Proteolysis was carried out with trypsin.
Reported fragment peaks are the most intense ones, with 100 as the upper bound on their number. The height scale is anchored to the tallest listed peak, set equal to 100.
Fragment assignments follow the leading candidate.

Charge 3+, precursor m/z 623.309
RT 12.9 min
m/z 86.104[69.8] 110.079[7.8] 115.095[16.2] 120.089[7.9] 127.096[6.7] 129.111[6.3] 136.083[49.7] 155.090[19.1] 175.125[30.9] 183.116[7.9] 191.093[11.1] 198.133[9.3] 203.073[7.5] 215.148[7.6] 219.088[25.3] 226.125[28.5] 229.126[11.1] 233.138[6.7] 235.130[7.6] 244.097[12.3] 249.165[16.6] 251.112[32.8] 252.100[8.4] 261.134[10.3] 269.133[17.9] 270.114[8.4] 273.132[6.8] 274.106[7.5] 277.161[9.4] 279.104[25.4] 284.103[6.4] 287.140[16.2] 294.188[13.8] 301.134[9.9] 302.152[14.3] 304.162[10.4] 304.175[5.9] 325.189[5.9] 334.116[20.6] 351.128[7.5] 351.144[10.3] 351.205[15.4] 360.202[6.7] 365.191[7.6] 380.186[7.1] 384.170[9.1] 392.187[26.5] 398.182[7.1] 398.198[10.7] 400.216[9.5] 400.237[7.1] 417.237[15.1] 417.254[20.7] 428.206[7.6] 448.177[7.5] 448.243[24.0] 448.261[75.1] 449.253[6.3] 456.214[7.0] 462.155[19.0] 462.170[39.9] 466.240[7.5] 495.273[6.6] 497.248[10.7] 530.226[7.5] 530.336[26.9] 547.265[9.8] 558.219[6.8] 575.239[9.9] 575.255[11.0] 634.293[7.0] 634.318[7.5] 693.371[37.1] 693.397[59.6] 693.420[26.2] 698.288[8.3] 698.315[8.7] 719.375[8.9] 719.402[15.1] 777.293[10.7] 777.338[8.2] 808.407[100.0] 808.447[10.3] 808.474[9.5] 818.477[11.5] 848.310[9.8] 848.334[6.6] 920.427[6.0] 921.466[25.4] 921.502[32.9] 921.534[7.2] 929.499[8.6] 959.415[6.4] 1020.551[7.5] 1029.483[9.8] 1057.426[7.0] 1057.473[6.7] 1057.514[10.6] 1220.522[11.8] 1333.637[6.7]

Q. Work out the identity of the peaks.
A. 304.16: y(2) +ER, 417.25: y(3) +I, 530.34: y(4) +I, 693.40: y(5) +Y, 808.41: y(6) +D, 921.50: y(7) +L, 462.17: b(4), 575.26: b(5) +I, 848.33: b(8) +SDA, 287.14: y(2)-NH3, 400.22: y(3)-NH3, 558.22: b(5)-NH3, 274.11: internal SDA, 392.19: internal LDY

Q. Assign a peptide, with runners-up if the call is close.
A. M[Oxidation]ADQISDAVLDYIIER - very high, 99%
Likely also present: NWM[Oxidation]IHPYVYLIPQVGTLPGFK (4+), giving 301.13: b(2), 351.21: y(3), 448.26: y(4), 698.32: b(5), 818.48: y(8)